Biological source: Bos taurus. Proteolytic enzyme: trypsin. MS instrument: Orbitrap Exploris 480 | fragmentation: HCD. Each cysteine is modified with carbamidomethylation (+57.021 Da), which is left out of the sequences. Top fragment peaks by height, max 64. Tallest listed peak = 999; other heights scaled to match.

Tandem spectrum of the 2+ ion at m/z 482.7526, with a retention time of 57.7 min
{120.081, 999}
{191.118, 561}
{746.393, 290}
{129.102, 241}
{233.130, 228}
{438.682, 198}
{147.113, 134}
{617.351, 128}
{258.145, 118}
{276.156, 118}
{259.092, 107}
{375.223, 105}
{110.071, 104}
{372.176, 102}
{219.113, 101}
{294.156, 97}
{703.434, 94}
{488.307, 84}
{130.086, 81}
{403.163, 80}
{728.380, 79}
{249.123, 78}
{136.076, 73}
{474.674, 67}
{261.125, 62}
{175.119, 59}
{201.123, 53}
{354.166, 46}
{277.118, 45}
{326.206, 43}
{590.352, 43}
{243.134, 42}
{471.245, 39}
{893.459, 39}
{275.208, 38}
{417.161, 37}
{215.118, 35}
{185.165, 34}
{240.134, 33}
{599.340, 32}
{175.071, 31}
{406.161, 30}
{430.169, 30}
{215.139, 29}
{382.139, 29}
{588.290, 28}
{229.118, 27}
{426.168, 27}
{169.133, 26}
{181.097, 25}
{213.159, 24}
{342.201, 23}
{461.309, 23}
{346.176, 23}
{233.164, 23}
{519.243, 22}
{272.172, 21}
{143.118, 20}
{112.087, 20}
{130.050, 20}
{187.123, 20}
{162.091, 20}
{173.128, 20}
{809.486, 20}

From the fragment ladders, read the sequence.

The neutral mass calculated from the precursor m/z 482.7526 and charge 2+ is 963.491 Da.

The y series goes from the C-terminus, and its starting value is water plus a proton (19.018):
y1 147.113: +128.095 = K
y3 375.223: +228.110 = possibly D + L/I, or E + V, or M + P
y4 488.307: +113.084 = L/I
y5 617.351: +129.044 = E
y6 746.393: +129.042 = E
y7 893.459: +147.066 = F
End of the y ladder to MH+: 71.04 = A

So far the sequence reads AFEEL[228.110 Da]K, with masses in place of the unread parts. Leu and Ile weigh the same, so both are written L.

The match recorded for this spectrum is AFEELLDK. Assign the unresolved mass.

228.110 = LD (calculated 228.111)
The peptide's calculated mass is 963.491 Da.

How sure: very high
Fragment annotation:
120.081 → imm. F
129.102 → y1-H2O+
130.086 → y1-NH3+
147.113 → y1+
191.118 → a2+
201.123 → internal LD-CO
215.139 → internal EL-CO
219.113 → b2+
229.118 → internal LD
243.134 → internal EL
249.123 → internal FE-CO
259.092 → internal EE
277.118 → internal FE
342.201 → internal LLD
354.166 → internal EEL-H2O
372.176 → internal EEL
375.223 → y3+
406.161 → internal FEE
471.245 → internal ELLD
488.307 → y4+
519.243 → internal FEEL
599.340 → y5-H2O+
617.351 → y5+
728.380 → y6-H2O+
746.393 → y6+
893.459 → y7+